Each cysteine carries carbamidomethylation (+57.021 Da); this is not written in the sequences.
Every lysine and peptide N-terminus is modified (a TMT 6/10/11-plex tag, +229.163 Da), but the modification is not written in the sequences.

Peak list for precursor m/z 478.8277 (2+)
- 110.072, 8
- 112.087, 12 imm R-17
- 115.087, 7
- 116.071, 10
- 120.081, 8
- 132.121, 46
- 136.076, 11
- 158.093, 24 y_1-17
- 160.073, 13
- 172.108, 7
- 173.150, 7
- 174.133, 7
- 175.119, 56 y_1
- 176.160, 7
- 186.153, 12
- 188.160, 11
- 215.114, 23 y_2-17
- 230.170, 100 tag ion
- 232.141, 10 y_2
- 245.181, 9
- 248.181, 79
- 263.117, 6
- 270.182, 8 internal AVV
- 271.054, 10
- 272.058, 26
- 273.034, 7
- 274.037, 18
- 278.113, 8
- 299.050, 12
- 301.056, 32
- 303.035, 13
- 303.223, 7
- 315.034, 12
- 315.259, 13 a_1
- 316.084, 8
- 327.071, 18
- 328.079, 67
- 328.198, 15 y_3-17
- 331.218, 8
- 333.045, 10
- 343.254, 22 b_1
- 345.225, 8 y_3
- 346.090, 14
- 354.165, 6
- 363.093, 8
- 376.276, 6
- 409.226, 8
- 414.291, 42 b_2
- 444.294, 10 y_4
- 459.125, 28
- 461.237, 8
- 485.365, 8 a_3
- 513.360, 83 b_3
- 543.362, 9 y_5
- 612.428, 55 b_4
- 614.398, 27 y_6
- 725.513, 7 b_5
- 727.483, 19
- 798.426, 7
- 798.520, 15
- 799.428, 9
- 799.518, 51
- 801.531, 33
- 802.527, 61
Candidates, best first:
#1 LAVVIGR	0.99
Modifications: only the fixed ones
Formula: C41[13C]4H82N11[15N]O10
Bonds covered: 6 of 6
From protein: 6,7-dimethyl-8-ribityllumazine synthase (ribH, Q31KZ5)
Residues: 16-22
Taxon: Synechococcus elongatus

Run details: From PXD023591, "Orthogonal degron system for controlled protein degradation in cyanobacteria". Organism of origin: Synechococcus elongatus PCC 7942 = FACHB-805. Sample details: strain: PCC 7942; method: TMT labelling, nanoLC-MS/MS Q Exactive HF-X, HCD DDA; mixed conditions: uninduced, 2 h induced, 4 h induced degron system (3 replicates each). Digestion was done with trypsin.